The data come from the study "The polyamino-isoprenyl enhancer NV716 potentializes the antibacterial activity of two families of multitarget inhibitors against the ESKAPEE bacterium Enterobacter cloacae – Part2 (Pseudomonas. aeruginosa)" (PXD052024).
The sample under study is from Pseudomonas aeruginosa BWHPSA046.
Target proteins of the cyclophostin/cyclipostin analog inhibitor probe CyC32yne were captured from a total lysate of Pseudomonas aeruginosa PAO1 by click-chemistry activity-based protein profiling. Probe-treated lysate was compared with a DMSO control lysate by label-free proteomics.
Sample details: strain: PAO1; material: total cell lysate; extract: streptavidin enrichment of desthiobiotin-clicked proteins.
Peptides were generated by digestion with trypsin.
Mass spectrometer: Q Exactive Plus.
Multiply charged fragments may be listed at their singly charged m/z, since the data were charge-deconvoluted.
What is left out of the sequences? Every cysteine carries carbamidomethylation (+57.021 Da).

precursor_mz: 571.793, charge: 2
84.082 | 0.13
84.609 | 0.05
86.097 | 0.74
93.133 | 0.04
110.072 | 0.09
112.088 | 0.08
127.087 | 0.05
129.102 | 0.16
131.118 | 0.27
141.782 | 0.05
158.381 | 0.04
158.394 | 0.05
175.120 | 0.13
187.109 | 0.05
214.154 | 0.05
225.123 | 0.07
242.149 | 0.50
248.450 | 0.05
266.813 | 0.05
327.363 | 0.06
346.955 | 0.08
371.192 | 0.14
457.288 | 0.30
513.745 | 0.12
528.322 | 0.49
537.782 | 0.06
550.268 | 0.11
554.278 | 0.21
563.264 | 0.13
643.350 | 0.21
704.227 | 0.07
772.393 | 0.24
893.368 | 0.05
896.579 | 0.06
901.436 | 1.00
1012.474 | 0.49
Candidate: IQEEDAPGRK
ID confidence: firm, 99%
Mods: none | Explained intensity: 71% | Bond coverage: 5 of 9 | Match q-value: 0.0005 | Organism: Pseudomonas aeruginosa | Residues the ladder does not order: I1-Q2, P7-K10
Peak annotations: 901.436 (y8), 86.097 (Imm-L/I), 242.149 (b2), 1012.474 (y9-NH3), 528.322 (y5), 457.288 (y4), 772.393 (y7), 643.350 (y6), 129.102 (y1-H2O), 371.192 (b3), 84.082 (Imm-K-NH3), 112.088 (Imm-R-NH3), 225.123 (b2-NH3), 214.154 (a2)